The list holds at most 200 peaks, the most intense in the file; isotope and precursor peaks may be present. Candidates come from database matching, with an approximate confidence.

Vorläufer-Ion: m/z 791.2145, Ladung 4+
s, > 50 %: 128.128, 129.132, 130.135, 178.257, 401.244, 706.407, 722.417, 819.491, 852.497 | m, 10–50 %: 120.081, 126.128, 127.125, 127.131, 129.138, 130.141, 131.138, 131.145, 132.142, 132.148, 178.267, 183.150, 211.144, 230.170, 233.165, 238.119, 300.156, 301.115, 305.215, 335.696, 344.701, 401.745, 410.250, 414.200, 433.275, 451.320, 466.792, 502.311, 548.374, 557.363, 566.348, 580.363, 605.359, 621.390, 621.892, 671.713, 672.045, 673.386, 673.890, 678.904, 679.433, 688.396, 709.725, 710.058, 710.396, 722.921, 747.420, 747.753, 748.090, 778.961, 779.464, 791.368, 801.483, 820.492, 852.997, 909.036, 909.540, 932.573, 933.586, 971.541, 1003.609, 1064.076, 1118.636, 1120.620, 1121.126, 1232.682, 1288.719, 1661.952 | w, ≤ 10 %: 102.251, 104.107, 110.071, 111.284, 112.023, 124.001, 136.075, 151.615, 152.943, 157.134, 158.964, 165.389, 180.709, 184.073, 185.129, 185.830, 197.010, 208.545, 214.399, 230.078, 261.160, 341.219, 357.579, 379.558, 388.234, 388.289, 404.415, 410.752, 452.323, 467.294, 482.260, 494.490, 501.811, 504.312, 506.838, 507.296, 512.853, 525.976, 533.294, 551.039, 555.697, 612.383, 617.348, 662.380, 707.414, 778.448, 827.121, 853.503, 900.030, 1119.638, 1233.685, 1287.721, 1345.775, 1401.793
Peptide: (tmtpro)-QATTIIADNIIFLSDQTK(tmtpro)EK(tmtpro)
Chance of being right: 0.99
Molecular formula: C123[13C]21H240N28[15N]6O43 | Error: +3.9 ppm | Intensity explained: 60% | Cleavages seen: 19 of 19 | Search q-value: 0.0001 | From protein: Single-stranded DNA-binding protein (Ssbp1, Q8R2K3) | Protein positions: 128-147 | Taxon: Mus musculus | Order taken from the database: none
Assignments:
120.081 → immonium F
126.128 → tag reporter
127.125 → tag reporter
127.131 → tag reporter
128.128 → tag reporter
129.132 → tag reporter
129.138 → tag reporter
130.135 → tag reporter
130.141 → tag reporter
131.138 → tag reporter
131.145 → tag reporter
132.142 → tag reporter
132.148 → tag reporter
157.134 → IA-CO internal
185.129 → IA internal
230.078 → DN internal
233.165 → IF-CO internal
261.160 → IF internal
300.156 → IAD internal
301.115 → ADN internal
305.215 → cleaved tag
341.219 → NII internal
414.200 → IADN internal
433.275 → b1
451.320 → y1
452.323 → y1 isotope
504.312 → b2
506.838 → y3++
557.363 → y4++
580.363 → y2
605.359 → b3
612.383 → y5-H2O++
621.390 → y5++
621.892 → y5++ isotope
678.904 → y6++
688.396 → b4-H2O
706.407 → b4
707.414 → b4 isotope
722.417 → y7++
722.921 → y7++ isotope
778.961 → y8++
779.464 → y8++ isotope
801.483 → b5-H2O
819.491 → b5
820.492 → b5 isotope
852.497 → y9++
852.997 → y9++ isotope
853.503 → y9++ 2nd isotope
900.030 → y10-H2O++
909.036 → y10++
909.540 → y10++ isotope
932.573 → b6
1003.609 → b7
1118.636 → b8
1119.638 → b8 isotope
1232.682 → b9
1233.685 → b9 isotope
1345.775 → b10

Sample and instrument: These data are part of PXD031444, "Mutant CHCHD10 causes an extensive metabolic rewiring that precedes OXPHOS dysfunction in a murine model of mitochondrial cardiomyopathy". Sample organism: Mus musculus. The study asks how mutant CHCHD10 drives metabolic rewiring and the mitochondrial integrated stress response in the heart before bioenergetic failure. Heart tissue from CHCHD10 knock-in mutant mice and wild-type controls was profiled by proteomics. Proteins were proteolysed with trypsin. Acquisition details: instrument Orbitrap Fusion Lumos, fragmentation HCD.